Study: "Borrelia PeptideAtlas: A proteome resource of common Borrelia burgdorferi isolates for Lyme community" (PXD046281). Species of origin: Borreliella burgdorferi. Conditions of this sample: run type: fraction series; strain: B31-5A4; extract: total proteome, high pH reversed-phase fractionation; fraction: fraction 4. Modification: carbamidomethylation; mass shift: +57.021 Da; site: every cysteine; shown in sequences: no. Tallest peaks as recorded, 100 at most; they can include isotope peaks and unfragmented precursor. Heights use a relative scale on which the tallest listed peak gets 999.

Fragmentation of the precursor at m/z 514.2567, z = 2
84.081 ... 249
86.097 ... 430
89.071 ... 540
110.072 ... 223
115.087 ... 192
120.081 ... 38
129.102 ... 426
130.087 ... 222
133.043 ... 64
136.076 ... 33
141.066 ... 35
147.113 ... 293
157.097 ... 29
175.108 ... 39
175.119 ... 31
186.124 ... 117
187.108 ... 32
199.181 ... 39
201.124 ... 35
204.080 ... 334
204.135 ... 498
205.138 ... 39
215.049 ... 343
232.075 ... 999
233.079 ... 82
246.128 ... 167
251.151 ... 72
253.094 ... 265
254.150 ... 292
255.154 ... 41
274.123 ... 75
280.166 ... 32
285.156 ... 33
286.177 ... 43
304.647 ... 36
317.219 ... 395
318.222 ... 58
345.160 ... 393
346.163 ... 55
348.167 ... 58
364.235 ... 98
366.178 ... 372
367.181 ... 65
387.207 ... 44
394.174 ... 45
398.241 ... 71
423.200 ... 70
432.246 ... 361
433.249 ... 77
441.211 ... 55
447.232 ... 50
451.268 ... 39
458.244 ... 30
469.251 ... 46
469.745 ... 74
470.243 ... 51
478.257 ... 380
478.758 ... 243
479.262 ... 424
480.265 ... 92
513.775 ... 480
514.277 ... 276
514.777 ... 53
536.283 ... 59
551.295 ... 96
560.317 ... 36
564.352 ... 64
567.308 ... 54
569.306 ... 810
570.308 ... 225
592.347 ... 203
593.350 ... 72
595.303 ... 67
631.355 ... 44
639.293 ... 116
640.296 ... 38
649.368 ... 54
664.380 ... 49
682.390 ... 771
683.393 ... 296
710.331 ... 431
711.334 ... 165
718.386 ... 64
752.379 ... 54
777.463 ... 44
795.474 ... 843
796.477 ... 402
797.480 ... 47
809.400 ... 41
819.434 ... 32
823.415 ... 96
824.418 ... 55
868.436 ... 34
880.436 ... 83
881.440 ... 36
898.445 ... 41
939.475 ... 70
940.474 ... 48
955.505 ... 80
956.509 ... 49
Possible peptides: {"ACNLKLT[+79.9663]K": "99%"}
Formula: C40H75N12O15PS | Precursor error: +5.4 ppm | Share of listed intensity explained: 33% | Order not shown by the fragments: A1-C2, L6-T7
Assignments:
m/z 232.075: b2+
m/z 569.306: y4+
m/z 682.390: y5+
m/z 86.097: Imm-L/I
m/z 129.102: y1-H2O+
m/z 204.080: a2+
m/z 683.393: y5+ 13C
m/z 147.113: y1+
m/z 84.081: Imm-K-NH3
m/z 570.308: y4+ 13C
m/z 130.087: y1-NH3+
m/z 551.295: y4-H2O+
m/z 233.079: b2+ 13C
m/z 423.200: y3-H2O+
m/z 133.043: Imm-C(cam)
m/z 536.283: LKLT[+79.9663] internal
m/z 441.211: y3+
m/z 664.380: y5-H2O+
m/z 285.156: y4++